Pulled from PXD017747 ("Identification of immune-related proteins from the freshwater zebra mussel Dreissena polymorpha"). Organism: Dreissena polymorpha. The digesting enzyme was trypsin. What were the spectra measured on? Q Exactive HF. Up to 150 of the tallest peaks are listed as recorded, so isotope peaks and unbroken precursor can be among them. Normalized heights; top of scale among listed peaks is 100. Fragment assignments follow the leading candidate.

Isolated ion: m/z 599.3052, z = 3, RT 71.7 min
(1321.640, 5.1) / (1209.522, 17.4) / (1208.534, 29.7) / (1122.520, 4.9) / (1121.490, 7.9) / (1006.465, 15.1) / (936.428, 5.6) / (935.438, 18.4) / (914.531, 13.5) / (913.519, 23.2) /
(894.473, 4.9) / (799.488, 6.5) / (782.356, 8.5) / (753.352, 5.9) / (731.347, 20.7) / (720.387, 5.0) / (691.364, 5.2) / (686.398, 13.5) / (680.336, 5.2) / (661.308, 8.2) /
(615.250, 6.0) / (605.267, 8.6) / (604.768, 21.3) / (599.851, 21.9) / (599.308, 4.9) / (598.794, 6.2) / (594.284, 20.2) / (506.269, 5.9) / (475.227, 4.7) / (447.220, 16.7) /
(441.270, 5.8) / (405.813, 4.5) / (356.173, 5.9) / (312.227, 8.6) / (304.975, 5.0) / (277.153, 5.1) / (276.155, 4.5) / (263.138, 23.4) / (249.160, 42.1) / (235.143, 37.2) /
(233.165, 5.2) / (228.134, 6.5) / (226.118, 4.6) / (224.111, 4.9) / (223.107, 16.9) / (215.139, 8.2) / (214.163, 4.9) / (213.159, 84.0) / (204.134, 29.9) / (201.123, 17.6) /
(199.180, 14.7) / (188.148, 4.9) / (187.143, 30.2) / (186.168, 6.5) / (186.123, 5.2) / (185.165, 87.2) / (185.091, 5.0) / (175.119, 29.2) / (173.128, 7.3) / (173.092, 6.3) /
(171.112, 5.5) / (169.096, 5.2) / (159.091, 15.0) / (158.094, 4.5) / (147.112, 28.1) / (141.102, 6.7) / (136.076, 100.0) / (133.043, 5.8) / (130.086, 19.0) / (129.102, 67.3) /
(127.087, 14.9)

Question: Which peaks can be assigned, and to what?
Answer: 147.112 = y(1)+ | 204.134 = y(2)+ | 447.220 = y(5)+ | 594.284 = y(6)+ | 731.347 = y(7)+ | 935.438 = y(9)+ | 1006.465 = y(10)+ | 1121.490 = y(11)+ | 1208.534 = y(12)+ | 604.768 = y(12)++ | 1321.640 = y(13)+ | 661.308 = y(13)++ | 213.159 = b(2)+ | 312.227 = b(3)+ | 129.102 = y(1)-H2O+ | 130.086 = y(1)-NH3+ | 186.123 = y(2)-H2O+ | 185.165 = a(2)+ | 599.308 = p+++ | 173.128 = internal-IS-CO | 201.123 = internal-IS | 235.143 = internal-VY-CO | 249.160 = internal-YI-CO | 263.138 = internal-VY | 277.153 = internal-YI | 356.173 = internal-HFA | 136.076 = imm Y | 186.168 = a(2)+ M+1 | 214.163 = b(2)+ M+1 | 605.267 = y(12)++ M+1

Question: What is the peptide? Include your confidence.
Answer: {"VLVYISDAGFHFAGDGK": "99%"}

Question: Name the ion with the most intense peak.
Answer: Peak m/z 136.076 -> imm Y: the immonium ion of tyrosine.

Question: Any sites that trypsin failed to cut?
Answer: No missed sites.